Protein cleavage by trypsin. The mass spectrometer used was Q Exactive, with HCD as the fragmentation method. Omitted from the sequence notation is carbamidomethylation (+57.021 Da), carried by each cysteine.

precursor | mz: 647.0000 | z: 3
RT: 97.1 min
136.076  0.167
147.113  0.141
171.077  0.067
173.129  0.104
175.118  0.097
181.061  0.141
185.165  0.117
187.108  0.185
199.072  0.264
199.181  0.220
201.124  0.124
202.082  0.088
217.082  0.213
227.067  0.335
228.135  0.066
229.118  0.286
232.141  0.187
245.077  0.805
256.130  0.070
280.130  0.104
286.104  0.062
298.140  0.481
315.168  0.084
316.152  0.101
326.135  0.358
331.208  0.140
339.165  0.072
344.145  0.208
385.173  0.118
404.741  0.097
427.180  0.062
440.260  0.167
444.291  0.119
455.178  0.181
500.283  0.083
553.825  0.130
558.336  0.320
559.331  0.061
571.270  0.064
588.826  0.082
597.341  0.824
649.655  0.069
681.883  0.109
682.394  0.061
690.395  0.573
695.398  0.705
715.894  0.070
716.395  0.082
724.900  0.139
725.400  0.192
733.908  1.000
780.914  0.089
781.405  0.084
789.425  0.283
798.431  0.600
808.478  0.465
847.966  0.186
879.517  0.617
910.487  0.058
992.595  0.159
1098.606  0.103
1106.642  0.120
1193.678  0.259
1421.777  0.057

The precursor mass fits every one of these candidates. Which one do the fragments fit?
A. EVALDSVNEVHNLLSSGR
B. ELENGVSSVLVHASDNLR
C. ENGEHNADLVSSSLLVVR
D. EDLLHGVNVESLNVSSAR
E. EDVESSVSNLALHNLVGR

E (EDVESSVSNLALHNLVGR). b and y ions matched: 3 for A, 1 for B, 1 for C, 3 for D and 21 for E.

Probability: 0.99
What each peak is: y1 at 175.12, internal SV at 187.11, internal VE-CO at 201.12, internal SN at 202.08, a2 at 217.08, b2-H2O at 227.07, internal NL at 228.14, internal VE at 229.12, y2 at 232.14, b2 at 245.08, internal SNL at 315.17, a3 at 316.15, b3-H2O at 326.14, y3 at 331.21, b3 at 344.15, y7 2+ at 404.74, y8 2+ at 440.26, y4 at 444.29, b4-H2O at 455.18, y10 2+ at 553.83, y5 at 558.34, y11-NH3 2+ at 588.83, y11 2+ at 597.34, y13-NH3 2+ at 681.88, y13 2+ at 690.40, y6 at 695.40, y14-H2O 2+ at 724.90, y14-NH3 2+ at 725.40, y14 2+ at 733.91, y15-H2O 2+ at 789.43, y15 2+ at 798.43, y7 at 808.48, y16 2+ at 847.97, y8 at 879.52, y9 at 992.60, y10 at 1106.64, y11 at 1193.68